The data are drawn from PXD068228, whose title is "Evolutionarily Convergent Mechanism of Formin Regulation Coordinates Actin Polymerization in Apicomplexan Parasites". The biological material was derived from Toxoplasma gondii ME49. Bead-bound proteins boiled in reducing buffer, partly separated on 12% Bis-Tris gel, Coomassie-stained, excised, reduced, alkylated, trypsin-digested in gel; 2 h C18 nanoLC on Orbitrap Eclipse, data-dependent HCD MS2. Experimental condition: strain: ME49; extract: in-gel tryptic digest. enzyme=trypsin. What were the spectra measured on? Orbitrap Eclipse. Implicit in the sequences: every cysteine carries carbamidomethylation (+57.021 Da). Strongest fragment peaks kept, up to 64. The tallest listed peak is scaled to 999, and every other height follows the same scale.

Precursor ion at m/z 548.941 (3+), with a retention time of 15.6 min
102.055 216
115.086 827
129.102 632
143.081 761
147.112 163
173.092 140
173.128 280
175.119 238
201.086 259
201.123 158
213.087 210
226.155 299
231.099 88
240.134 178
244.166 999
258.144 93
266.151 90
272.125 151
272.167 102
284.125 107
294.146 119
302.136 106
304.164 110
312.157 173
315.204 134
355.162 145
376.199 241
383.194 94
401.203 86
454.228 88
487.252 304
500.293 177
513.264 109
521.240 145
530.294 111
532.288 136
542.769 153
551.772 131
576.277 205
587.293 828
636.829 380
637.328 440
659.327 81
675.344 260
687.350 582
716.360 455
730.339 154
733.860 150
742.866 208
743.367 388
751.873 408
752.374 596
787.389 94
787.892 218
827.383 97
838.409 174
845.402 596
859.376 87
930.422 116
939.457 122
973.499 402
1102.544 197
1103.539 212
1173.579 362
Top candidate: AAETVAEKEGEQSAPK (0.99)
Modified residues: none
Monoisotopic mass: 1643.8002 Da
Bond coverage: 13 of 15
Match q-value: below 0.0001
Source protein: Immune mapped protein 2 N-terminal domain-containing protein (TGME49_232280, S8F5Z1)
Species: Toxoplasma gondii
Fragment annotation:
| m/z | ion |
|---|---|
| 102.055 | imm. E |
| 115.086 | a2 |
| 129.102 | y1-H2O |
| 143.081 | b2 |
| 147.112 | y1 |
| 173.092 | internal-AE-CO |
| 173.128 | internal-TV-CO |
| 201.086 | internal-AE |
| 201.123 | internal-TV |
| 213.087 | internal-ET-H2O |
| 226.155 | y2-H2O |
| 231.099 | internal-ET |
| 240.134 | internal-EK-H2O |
| 244.166 | y2 |
| 258.144 | internal-EK |
| 272.125 | b3 |
| 284.125 | internal-AET-H2O |
| 302.136 | internal-AET |
| 315.204 | y3 |
| 355.162 | b4-H2O |
| 401.203 | internal-AETV |
| 454.228 | b5-H2O |
| 487.252 | y9++ |
| 513.264 | y5-NH3 |
| 530.294 | y5 |
| 542.769 | y10-H2O++ |
| 551.772 | y10++ |
| 587.293 | y11++ |
| 636.829 | y12++ |
| 637.328 | y12++ M+1 |
| 687.350 | y13++ |
| 716.360 | y7 |
| 742.866 | y14-H2O++ |
| 751.873 | y14++ |
| 752.374 | y14++ M+1 |
| 787.389 | y15++ |
| 827.383 | y8-H2O |
| 845.402 | y8 |
| 973.499 | y9 |
| 1102.544 | y10 |
| 1103.539 | y10 M+1 |
| 1173.579 | y11 |